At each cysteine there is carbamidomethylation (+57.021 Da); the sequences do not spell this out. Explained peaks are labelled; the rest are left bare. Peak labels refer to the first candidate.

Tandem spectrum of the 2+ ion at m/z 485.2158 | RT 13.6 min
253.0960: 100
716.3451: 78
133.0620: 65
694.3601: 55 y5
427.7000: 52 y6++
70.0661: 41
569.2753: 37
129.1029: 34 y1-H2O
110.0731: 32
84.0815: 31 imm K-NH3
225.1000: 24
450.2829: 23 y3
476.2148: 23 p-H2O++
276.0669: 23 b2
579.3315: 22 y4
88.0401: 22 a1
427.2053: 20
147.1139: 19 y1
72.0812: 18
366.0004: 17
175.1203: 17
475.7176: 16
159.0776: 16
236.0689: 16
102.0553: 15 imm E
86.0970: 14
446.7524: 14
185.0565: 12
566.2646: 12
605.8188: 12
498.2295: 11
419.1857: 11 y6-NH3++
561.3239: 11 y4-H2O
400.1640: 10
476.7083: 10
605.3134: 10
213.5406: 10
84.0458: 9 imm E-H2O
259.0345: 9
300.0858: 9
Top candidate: DCDEFRK (very strong, 99%)
Calculated mass: 968.4022 Da; Share of listed intensity explained: 36%; Bonds covered: 5 of 6; Neutral mass: 968.417 Da; Peptide ends: one end was not made by the enzyme; Order taken from the database: F5-R6

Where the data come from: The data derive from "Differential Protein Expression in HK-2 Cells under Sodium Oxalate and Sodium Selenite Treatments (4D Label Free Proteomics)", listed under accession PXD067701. Sample: Homo sapiens. The proteins were cleaved with trypsin. Fragmentation by HCD; spectra measured on Q Exactive.